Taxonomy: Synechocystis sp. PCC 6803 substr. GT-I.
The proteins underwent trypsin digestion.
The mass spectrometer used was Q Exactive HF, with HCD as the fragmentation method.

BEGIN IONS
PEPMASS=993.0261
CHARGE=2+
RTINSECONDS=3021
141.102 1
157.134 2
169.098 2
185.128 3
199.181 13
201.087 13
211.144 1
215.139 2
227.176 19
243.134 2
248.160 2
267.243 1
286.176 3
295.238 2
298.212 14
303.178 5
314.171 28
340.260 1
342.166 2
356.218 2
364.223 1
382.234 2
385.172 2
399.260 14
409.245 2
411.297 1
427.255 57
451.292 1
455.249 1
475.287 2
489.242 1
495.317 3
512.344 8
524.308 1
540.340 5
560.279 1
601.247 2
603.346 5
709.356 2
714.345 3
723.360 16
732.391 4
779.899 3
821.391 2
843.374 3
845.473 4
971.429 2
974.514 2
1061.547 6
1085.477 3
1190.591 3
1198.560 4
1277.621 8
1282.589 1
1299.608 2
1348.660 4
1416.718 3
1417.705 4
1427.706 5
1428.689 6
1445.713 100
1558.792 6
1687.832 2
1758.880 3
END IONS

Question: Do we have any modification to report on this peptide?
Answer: Nope.

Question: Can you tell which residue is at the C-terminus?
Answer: Lysine, i.e. K.

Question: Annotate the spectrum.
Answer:
141.102,int PA-CO
157.134,int IA-CO
169.098,int PA
185.128,int IA
199.181,a2
201.087,int AE
211.144,int IP
215.139,int LT
227.176,b2
243.134,int EI
248.160,y2
298.212,b3
314.171,int IAE
385.172,int PASE
399.260,a4
409.245,b4-H2O
427.255,b4
475.287,y4
512.344,a5
540.340,b5
601.247,int PASESE
603.346,y5
723.360,y13 2+
732.391,y6
779.899,y14 2+
845.473,y7
974.514,y8
1061.547,y9
1190.591,y10
1277.621,y11
1348.660,y12
1427.706,y13-H2O
1428.689,y13-NH3
1445.713,y13
1558.792,y14
1687.832,y15
1758.880,y16

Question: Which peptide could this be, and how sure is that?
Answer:
#1 LIAEIPASESELEQNLTK (almost certain, 99%)